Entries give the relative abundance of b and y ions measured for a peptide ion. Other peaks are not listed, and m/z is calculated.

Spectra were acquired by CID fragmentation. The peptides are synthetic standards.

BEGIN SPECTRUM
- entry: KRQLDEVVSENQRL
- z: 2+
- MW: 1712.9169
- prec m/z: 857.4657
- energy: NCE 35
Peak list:
(285.203, 384) <b2>
(288.203, 60) <y2>
(413.262, 145) <b3>
(416.262, 165) <y3>
(423.227, 36) <y7++>
(435.246, 39) <b7++>
(472.762, 14) <y8++>
(484.780, 67) <b8++>
(526.346, 398) <b4>
(528.296, 104) <b9++>
(530.305, 1525) <y4>
(537.283, 39) <y9++>
(641.373, 9081) <b5>
(649.839, 117) <b11++>
(651.338, 33) <y11++>
(659.347, 287) <y5>
(713.868, 104) <b12++>
(715.368, 73) <y12++>
(746.379, 1171) <y6>
(770.416, 1554) <b6>
(791.918, 1665) <b13++>
(793.418, 2386) <y13++>
(845.448, 664) <y7>
(869.484, 382) <b7>
(944.516, 1937) <y8>
(968.552, 1102) <b8>
(1055.584, 1168) <b9>
(1073.559, 9999) <y9>
(1184.627, 2005) <b10>
(1188.585, 904) <y10>
(1298.670, 420) <b11>
(1301.670, 476) <y11>
(1426.729, 209) <b12>
(1429.728, 986) <y12>
(1582.830, 1) <b13>
(1585.829, 24) <y13>
END SPECTRUM

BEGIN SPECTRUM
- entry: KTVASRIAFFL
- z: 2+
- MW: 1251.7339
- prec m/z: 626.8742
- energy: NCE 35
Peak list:
(230.150, 239) <b2>
(244.147, 17) <b5++>
(279.170, 1346) <y2>
(322.198, 20) <b6++>
(329.218, 189) <b3>
(378.740, 37) <b7++>
(400.255, 312) <b4>
(414.259, 320) <b8++>
(426.239, 1052) <y3>
(427.250, 152) <y7++>
(462.769, 34) <y8++>
(487.793, 3464) <b9++>
(497.276, 219) <y4>
(512.303, 272) <y9++>
(561.327, 9999) <b10++>
(562.827, 260) <y10++>
(610.360, 429) <y5>
(643.389, 587) <b6>
(756.473, 936) <b7>
(766.461, 334) <y6>
(827.510, 2517) <b8>
(853.493, 1658) <y7>
(924.530, 2539) <y8>
(974.578, 2676) <b9>
(1023.599, 3469) <y9>
(1121.647, 381) <b10>
(1124.646, 5434) <y10>
END SPECTRUM

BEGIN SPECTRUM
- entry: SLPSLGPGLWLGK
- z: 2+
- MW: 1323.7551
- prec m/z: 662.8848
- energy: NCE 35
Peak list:
(201.123, 30) <b2>
(204.134, 40) <y2>
(298.176, 25) <b3>
(317.218, 63) <y3>
(337.205, 8) <y6++>
(385.208, 25) <b4>
(498.292, 296) <b5>
(503.298, 192) <y4>
(555.314, 229) <b6>
(562.827, 9999) <y11++>
(616.382, 25) <y5>
(619.369, 10) <y12++>
(652.366, 6) <b7>
(673.403, 6) <y6>
(709.388, 5) <b8>
(770.456, 507) <y7>
(822.472, 127) <b9>
(827.477, 1123) <y8>
(940.561, 92) <y9>
(1008.551, 89) <b10>
(1027.594, 58) <y10>
(1121.635, 173) <b11>
(1124.646, 389) <y11>
(1178.657, 25) <b12>
END SPECTRUM

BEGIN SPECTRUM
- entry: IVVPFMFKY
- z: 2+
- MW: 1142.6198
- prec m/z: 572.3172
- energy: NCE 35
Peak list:
(182.081, 361) <y1>
(213.160, 3576) <b2>
(310.176, 426) <y2>
(312.228, 2529) <b3>
(368.180, 30) <y5++>
(409.281, 60) <b4>
(416.707, 573) <y6++>
(457.245, 250) <y3>
(466.241, 3051) <y7++>
(481.780, 563) <b8++>
(515.775, 47) <y8++>
(556.349, 121) <b5>
(588.285, 150) <y4>
(687.390, 219) <b6>
(735.353, 225) <y5>
(832.406, 9999) <y6>
(834.458, 757) <b7>
(931.475, 4985) <y7>
(962.553, 959) <b8>
(1030.543, 135) <y8>
END SPECTRUM

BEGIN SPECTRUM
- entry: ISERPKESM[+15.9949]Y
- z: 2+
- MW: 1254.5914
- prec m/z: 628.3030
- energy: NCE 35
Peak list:
(182.081, 334) <y1>
(201.123, 552) <b2>
(292.164, 63) <b5++>
(329.117, 1883) <y2>
(330.166, 287) <b3>
(337.147, 21) <y5++>
(356.211, 340) <b6++>
(416.149, 2827) <y3>
(420.732, 671) <b7++>
(463.724, 3791) <y7++>
(464.248, 1977) <b8++>
(486.267, 9999) <b4>
(528.245, 4084) <y8++>
(537.766, 8632) <b9++>
(545.191, 648) <y4>
(571.761, 8803) <y9++>
(583.320, 1307) <b5>
(673.286, 168) <y5>
(711.415, 6835) <b6>
(770.339, 6030) <y6>
(840.457, 9804) <b7>
(926.440, 1608) <y7>
(927.489, 2988) <b8>
(1055.483, 1526) <y8>
(1074.525, 214) <b9>
(1142.515, 835) <y9>
END SPECTRUM

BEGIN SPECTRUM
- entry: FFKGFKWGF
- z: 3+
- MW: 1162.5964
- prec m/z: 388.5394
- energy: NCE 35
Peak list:
(166.086, 502) <y1>
(212.123, 20) <b3++>
(223.108, 120) <y2>
(240.634, 28) <b4++>
(269.145, 28) <y4++>
(295.144, 206) <b2>
(314.168, 74) <b5++>
(342.679, 79) <y5++>
(371.190, 88) <y6++>
(378.216, 102) <b6++>
(409.187, 159) <y3>
(423.239, 29) <b3>
(435.237, 1826) <y7++>
(471.255, 146) <b7++>
(480.261, 85) <b4>
(499.766, 1171) <b8++>
(508.771, 9999) <y8++>
(537.282, 489) <y4>
(627.329, 113) <b5>
(684.350, 63) <y5>
(741.372, 828) <y6>
(755.424, 28) <b6>
(869.467, 18) <y7>
END SPECTRUM

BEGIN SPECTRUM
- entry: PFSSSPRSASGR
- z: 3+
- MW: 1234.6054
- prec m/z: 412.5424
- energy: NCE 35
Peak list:
(175.119, 80) <y1>
(195.608, 13) <y4++>
(232.140, 31) <y2>
(239.124, 39) <y5++>
(245.128, 2323) <b2>
(317.175, 39) <y6++>
(319.172, 132) <y3>
(332.160, 358) <b3>
(365.701, 549) <y7++>
(380.193, 279) <b7++>
(390.210, 180) <y4>
(409.217, 25) <y8++>
(419.193, 39) <b4>
(423.709, 25) <b8++>
(452.733, 1488) <y9++>
(459.227, 57) <b9++>
(477.242, 259) <y5>
(502.743, 61) <b10++>
(506.225, 88) <b5>
(531.254, 68) <b11++>
(569.784, 9999) <y11++>
(603.277, 10) <b6>
(633.343, 6) <y6>
(730.395, 10) <y7>
(759.378, 2) <b7>
(817.427, 39) <y8>
(917.448, 2) <b9>
END SPECTRUM

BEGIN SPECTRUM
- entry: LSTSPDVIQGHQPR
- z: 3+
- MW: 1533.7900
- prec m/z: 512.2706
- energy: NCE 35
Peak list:
(175.119, 17) <y1>
(200.619, 17) <y3++>
(201.123, 841) <b2>
(272.172, 40) <y2>
(297.659, 26) <y5++>
(302.171, 50) <b3>
(361.688, 87) <y6++>
(389.203, 172) <b4>
(400.230, 64) <y3>
(418.230, 77) <y7++>
(467.764, 467) <y8++>
(486.256, 113) <b5>
(525.278, 96) <y9++>
(537.289, 25) <y4>
(568.291, 26) <b11++>
(573.804, 1813) <y10++>
(594.311, 77) <y5>
(601.283, 75) <b6>
(617.320, 984) <y11++>
(632.320, 171) <b12++>
(667.844, 9999) <y12++>
(680.846, 52) <b13++>
(700.351, 20) <b7>
(711.360, 2043) <y13++>
(722.369, 38) <y6>
(813.435, 29) <b8>
(835.453, 11) <y7>
(941.494, 13) <b9>
(998.515, 8) <b10>
(1233.633, 4) <y11>
END SPECTRUM

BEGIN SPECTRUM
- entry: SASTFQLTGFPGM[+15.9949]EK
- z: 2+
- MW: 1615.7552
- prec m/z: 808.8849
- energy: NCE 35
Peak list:
(246.108, 19) <b3>
(276.155, 188) <y2>
(347.156, 52) <b4>
(391.181, 8) <y7++>
(423.191, 190) <y3>
(441.705, 92) <y8++>
(480.212, 271) <y4>
(494.225, 203) <b5>
(498.247, 37) <y9++>
(562.276, 58) <y10++>
(577.265, 9999) <y5>
(622.283, 328) <b6>
(635.810, 151) <y11++>
(686.334, 282) <y12++>
(724.333, 1506) <y6>
(729.850, 710) <y13++>
(735.367, 1012) <b7>
(765.369, 105) <y14++>
(781.355, 4113) <y7>
(836.415, 689) <b8>
(882.403, 4016) <y8>
(893.436, 417) <b9>
(995.487, 2023) <y9>
(1040.505, 3776) <b10>
(1123.545, 1535) <y10>
(1137.557, 122) <b11>
(1194.579, 107) <b12>
(1270.614, 472) <y11>
(1341.614, 247) <b13>
(1371.661, 90) <y12>
(1458.693, 25) <y13>
(1470.657, 231) <b14>
END SPECTRUM

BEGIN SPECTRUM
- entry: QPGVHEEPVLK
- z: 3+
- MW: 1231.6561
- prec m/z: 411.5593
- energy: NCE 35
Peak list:
(147.113, 143) <y1>
(226.119, 28) <b2>
(228.663, 2218) <y4++>
(260.137, 235) <b5++>
(260.197, 235) <y2>
(283.140, 35) <b3>
(293.184, 10) <y5++>
(324.659, 34) <b6++>
(357.705, 296) <y6++>
(359.265, 103) <y3>
(382.208, 133) <b4>
(389.180, 54) <b7++>
(426.235, 2680) <y7++>
(437.706, 25) <b8++>
(456.318, 3938) <y4>
(475.769, 316) <y8++>
(487.241, 139) <b9++>
(504.280, 9999) <y9++>
(543.783, 87) <b10++>
(585.361, 190) <y5>
(714.403, 157) <y6>
(851.462, 10) <y7>
END SPECTRUM

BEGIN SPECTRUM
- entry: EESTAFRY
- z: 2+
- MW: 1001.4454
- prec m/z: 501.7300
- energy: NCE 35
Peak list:
(182.081, 1335) <y1>
(259.092, 525) <b2>
(329.171, 200) <y5++>
(338.182, 7631) <y2>
(346.124, 141) <b3>
(372.687, 1219) <y6++>
(411.193, 2900) <b7++>
(437.209, 131) <y7++>
(447.172, 96) <b4>
(485.251, 9999) <y3>
(518.209, 194) <b5>
(556.288, 4855) <y4>
(657.336, 899) <y5>
(665.278, 106) <b6>
(744.367, 1953) <y6>
(821.379, 522) <b7>
END SPECTRUM

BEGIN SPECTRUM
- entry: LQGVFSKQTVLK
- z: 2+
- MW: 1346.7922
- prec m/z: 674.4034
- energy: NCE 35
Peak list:
(242.150, 1985) <b2>
(260.197, 1141) <y2>
(299.171, 1488) <b3>
(359.265, 327) <y3>
(398.240, 834) <b4>
(402.253, 83) <y7++>
(444.751, 98) <b8++>
(460.313, 760) <y4>
(475.787, 652) <y8++>
(525.321, 461) <y9++>
(544.809, 662) <b10++>
(545.308, 686) <b5>
(553.832, 8476) <y10++>
(588.372, 3139) <y5>
(601.351, 297) <b11++>
(617.861, 2536) <y11++>
(632.340, 400) <b6>
(716.466, 1050) <y6>
(760.435, 536) <b7>
(803.499, 3427) <y7>
(888.494, 478) <b8>
(950.567, 9999) <y8>
(989.541, 580) <b9>
(1049.635, 894) <y9>
(1088.610, 2654) <b10>
(1106.657, 7172) <y10>
(1201.694, 2037) <b11>
(1234.715, 67) <y11>
END SPECTRUM

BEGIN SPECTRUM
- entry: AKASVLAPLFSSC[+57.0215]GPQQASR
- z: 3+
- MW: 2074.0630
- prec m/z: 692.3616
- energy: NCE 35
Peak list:
(200.139, 33) <b2>
(229.142, 71) <b5++>
(231.127, 29) <y4++>
(262.151, 1212) <y2>
(271.176, 53) <b3>
(285.684, 34) <b6++>
(295.156, 27) <y5++>
(321.203, 34) <b7++>
(333.188, 1525) <y3>
(343.683, 1054) <y6++>
(358.208, 556) <b4>
(369.729, 201) <b8++>
(372.193, 1677) <y7++>
(426.271, 312) <b9++>
(452.209, 2401) <y8++>
(457.277, 676) <b5>
(461.247, 1606) <y4>
(495.725, 1958) <y9++>
(499.805, 1012) <b10++>
(539.241, 2214) <y10++>
(543.321, 1189) <b11++>
(570.361, 2186) <b6>
(586.837, 1404) <b12++>
(589.305, 522) <y5>
(612.775, 2771) <y11++>
(641.398, 5649) <b7>
(666.853, 1609) <b13++>
(669.317, 786) <y12++>
(686.358, 2546) <y6>
(717.843, 9999) <y13++>
(738.451, 236) <b8>
(743.379, 6918) <y7>
(753.362, 3659) <y14++>
(807.919, 998) <b16++>
(809.904, 983) <y15++>
(851.535, 1521) <b9>
(859.438, 303) <y16++>
(871.948, 2319) <b17++>
(902.954, 166) <y17++>
(903.410, 2885) <y8>
(938.473, 860) <y18++>
(950.983, 674) <b19++>
(990.442, 1763) <y9>
(998.603, 1529) <b10>
(1002.520, 84) <y19++>
(1077.474, 1438) <y10>
(1085.635, 1005) <b11>
(1172.667, 721) <b12>
(1224.543, 373) <y11>
(1332.698, 613) <b13>
(1389.719, 354) <b14>
(1434.679, 42) <y13>
(1614.831, 11) <b16>
END SPECTRUM